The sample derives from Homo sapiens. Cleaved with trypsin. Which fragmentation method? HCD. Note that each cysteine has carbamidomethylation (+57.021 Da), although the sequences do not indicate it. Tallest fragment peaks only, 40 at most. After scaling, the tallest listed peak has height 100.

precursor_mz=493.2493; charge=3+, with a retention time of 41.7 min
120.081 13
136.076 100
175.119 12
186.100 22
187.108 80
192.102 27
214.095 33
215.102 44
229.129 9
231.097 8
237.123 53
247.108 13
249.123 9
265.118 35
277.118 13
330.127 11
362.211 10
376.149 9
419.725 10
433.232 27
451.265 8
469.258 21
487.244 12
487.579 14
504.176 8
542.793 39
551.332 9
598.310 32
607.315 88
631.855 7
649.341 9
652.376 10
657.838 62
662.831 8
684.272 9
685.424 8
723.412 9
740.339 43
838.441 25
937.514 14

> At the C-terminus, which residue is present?
Arginine [R].

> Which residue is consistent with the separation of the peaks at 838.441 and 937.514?
The peaks are 99.073 apart, matching valine (V) with residue mass 99.068.

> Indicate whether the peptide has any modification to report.
No, nothing to report.

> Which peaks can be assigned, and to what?
120.081 = immonium F, 136.076 = immonium Y, 175.119 = y1, 187.108 = internal VD-CO, 215.102 = internal VD, 231.097 = internal TE, 237.123 = a2, 247.108 = b2-H2O, 249.123 = internal TF, 265.118 = b2, 277.118 = internal EF, 362.211 = y6++, 376.149 = b3-H2O, 419.725 = y7++, 469.258 = y8++, 487.244 = prec-H2O+++, 487.579 = prec-H2O+++ isotope, 542.793 = y9++, 551.332 = y4, 598.310 = y10-H2O++, 607.315 = y10++, 652.376 = y5, 657.838 = y11++, 723.412 = y6, 838.441 = y7, 937.514 = y8

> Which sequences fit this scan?
YTEFVDATFTKR (99%)

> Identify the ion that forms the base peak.
m/z 136.076: immonium Y, the immonium ion of tyrosine.

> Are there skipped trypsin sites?
n = 1; after K11.